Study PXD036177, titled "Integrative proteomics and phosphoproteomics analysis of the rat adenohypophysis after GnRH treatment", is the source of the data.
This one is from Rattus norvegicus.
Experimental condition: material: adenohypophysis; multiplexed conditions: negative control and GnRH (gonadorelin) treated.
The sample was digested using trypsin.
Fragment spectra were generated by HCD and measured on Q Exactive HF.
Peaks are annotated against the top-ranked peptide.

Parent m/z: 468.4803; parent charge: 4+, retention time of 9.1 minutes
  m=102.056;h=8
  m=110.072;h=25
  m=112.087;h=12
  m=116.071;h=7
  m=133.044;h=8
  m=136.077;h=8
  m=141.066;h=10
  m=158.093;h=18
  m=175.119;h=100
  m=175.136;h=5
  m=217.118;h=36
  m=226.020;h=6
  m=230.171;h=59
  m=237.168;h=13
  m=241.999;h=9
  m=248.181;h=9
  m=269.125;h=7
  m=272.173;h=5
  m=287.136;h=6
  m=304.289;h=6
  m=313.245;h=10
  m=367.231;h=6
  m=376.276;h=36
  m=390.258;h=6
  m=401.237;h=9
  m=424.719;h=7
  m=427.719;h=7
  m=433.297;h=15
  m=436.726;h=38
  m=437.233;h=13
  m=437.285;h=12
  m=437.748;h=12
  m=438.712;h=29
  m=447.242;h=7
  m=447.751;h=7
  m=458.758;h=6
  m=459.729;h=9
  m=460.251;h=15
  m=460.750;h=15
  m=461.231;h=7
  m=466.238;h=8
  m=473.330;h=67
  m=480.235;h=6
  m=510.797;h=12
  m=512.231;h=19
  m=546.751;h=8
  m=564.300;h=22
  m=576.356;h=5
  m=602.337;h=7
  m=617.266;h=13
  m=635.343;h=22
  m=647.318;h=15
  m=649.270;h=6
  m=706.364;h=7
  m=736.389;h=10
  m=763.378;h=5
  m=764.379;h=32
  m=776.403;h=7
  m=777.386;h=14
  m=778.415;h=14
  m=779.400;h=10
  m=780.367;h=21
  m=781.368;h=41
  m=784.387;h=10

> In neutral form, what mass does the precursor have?
1869.892 Da, from (m/z − 1.00728) × 4.

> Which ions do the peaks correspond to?
  102.056 imm E
  112.087 imm R-NH3
  133.044 imm C(cam)
  230.171 intact tag
  237.168 y2^2+
  376.276 y1
  438.712 b5^2+
  473.330 y2
  512.231 b6^2+
  546.751 y7-NH3^2+
  649.270 b8^2+

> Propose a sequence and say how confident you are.
(tmt)-RSEC(cam)NM(ox)C(cam)NTPK(tmt), 99%

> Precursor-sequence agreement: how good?
We calculate m/z 468.4798, so the error is +1.1 ppm.

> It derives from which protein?
Zinc finger Ran-binding domain-containing protein 2 (Zranb2, O35986), residues 82 to 92 (other genes whose proteins hold it: 1).

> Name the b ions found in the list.
b5, b6 and b8.

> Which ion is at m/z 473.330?
At m/z 473.330: y2, corresponding to the last 2 residues (PK), charge 1+.